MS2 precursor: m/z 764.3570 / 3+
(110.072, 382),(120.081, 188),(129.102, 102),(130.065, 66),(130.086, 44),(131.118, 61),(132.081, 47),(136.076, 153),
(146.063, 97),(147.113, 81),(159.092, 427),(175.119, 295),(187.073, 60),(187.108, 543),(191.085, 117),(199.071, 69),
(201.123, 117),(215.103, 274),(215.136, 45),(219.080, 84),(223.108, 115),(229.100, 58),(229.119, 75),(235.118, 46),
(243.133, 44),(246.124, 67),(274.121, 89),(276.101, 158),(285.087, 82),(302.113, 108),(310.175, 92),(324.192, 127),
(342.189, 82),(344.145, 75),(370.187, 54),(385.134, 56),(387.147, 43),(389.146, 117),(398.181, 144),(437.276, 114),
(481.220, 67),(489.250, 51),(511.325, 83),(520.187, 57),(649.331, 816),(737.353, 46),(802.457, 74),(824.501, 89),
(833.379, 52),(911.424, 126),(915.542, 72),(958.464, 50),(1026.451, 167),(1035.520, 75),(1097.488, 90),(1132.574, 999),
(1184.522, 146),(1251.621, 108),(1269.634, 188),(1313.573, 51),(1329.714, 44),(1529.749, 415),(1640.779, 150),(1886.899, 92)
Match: MSWDIEPYHPGLQFQATDR
Confidence: 0.99
Formula: C103H147N27O31S | Error: +0.6 ppm | Residues the ladder does not order: M1-S2, I5-E6, P7-Y8, L12-Q13, F14-D18
Matched peaks: 110.072 Imm-H; 120.081 Imm-F; 136.076 Imm-Y; 159.092 Imm-W; 175.119 y1; 191.085 a2; 201.123 internal DI-CO; 219.080 b2; 223.108 y4-NH3²⁺; 229.119 internal DI; 235.118 internal HP; 243.133 internal IE; 302.113 internal WD; 387.147 b3-H2O; 389.146 internal SWD; 398.181 internal PYH; 520.187 b4; 737.353 y6; 1035.520 y9; 1132.574 y10; 1251.621 y11-H2O; 1269.634 y11; 1313.573 b11; 1529.749 y13; 1640.779 y14-H2O; 1886.899 y16

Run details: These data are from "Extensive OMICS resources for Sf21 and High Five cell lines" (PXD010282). The study covers Spodoptera frugiperda and Trichoplusia ni. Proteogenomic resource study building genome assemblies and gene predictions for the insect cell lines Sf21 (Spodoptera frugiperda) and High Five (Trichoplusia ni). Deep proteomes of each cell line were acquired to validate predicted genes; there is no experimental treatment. Recorded for this sample: strain: Sf21; material: cells; extract: tryptic peptides, high pH reversed-phase prefractionated; method: MaxQuant Andromeda peak list, HCD FTMS. Digestion protease: trypsin. The software merged each recognised isotope cluster into one peak at charge 1.